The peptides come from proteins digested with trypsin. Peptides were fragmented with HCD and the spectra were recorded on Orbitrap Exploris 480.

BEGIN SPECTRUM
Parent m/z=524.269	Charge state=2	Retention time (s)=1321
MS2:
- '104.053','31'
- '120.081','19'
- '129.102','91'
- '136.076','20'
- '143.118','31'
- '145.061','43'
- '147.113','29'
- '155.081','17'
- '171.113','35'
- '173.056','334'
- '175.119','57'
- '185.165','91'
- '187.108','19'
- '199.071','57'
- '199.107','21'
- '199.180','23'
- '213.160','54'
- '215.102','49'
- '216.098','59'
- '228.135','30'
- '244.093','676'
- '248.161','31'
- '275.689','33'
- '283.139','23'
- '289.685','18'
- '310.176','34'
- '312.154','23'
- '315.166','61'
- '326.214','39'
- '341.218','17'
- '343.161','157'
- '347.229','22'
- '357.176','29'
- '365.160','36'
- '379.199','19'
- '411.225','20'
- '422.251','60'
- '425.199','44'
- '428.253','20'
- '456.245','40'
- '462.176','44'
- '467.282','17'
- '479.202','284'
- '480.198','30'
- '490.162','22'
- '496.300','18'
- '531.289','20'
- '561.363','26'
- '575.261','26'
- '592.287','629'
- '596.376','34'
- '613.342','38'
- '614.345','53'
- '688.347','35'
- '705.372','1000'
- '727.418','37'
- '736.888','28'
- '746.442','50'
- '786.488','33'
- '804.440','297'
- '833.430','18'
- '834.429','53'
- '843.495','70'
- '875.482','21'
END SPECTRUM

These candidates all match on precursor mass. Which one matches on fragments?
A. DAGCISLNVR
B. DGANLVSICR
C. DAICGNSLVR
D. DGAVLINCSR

D, that is, DGAVLINCSR. Matching b and y ions: 3 for A, 5 for B, 1 for C and 11 for D.

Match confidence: 99%
Annotation:
705.372 → y6
244.093 → b3
592.287 → y5
173.056 → b2
804.440 → y7
479.202 → y4
343.161 → b4
185.165 → internal VL-28
315.166 → a4
216.098 → a3
175.119 → y1
213.160 → internal VL
462.176 → y4-17
145.061 → a2
456.245 → b5
365.160 → y3
171.113 → internal AV
688.347 → y6-17
143.118 → internal AV-28
228.135 → internal IN
575.261 → y5-17
875.482 → y8
428.253 → a5
341.218 → internal LIN